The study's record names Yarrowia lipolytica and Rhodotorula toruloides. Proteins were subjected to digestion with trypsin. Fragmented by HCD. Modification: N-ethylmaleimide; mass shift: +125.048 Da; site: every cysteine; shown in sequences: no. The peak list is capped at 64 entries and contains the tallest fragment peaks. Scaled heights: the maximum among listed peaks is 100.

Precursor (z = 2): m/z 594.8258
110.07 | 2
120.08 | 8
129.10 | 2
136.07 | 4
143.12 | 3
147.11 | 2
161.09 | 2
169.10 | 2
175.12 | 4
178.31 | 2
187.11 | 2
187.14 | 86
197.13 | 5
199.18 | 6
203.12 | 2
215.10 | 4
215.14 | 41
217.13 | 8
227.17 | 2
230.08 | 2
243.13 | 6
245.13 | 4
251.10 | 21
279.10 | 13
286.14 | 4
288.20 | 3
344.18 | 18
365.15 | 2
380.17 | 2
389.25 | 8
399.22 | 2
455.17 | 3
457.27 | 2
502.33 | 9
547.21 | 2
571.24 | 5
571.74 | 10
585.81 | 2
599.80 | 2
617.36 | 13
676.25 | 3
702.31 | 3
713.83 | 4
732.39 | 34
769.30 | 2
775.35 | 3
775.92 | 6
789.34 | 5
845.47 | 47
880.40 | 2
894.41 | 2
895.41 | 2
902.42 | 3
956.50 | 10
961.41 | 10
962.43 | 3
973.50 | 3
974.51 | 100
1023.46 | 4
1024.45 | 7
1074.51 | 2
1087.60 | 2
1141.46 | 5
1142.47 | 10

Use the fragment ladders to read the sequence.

The precursor sits at m/z 594.8258 with charge 2+, so the neutral mass is 1187.637 Da.

y-ion series, C-terminus onward, starting at 19.018 (water plus a proton):
y1 175.12: +156.10 = R
y2 288.20: +113.08 = L/I
y3 389.25: +101.05 = T
y4 502.33: +113.08 = L/I
y5 617.36: +115.03 = D
y6 732.39: +115.03 = D
y7 845.47: +113.08 = L/I
y8 974.51: +129.04 = E
y9 1087.60: +113.09 = L/I
Difference between MH+ and the last y ion: 101.04 = T

b fragments, read from the N-terminus, starting with one proton (1.007):
b2 215.14: +214.13 = a mass that would fit L/I + T
b3 344.18: +129.04 = E
b4 457.27: +113.09 = L/I

The peptide matched here is TLELDDLTLR; its mass is calculated as 1187.640 Da. Telling L from I takes more than these masses.

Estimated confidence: 0.99
Ions assigned: y1+ 175.12 | a2+ 187.14 | b2-H2O+ 197.13 | b2+ 215.14 | int. LE 243.13 | y2+ 288.20 | b3+ 344.18 | y3+ 389.25 | b4+ 457.27 | y4+ 502.33 | y5+ 617.36 | y6+ 732.39 | y7+ 845.47 | y8-H2O+ 956.50 | y8+ 974.51 | y9+ 1087.60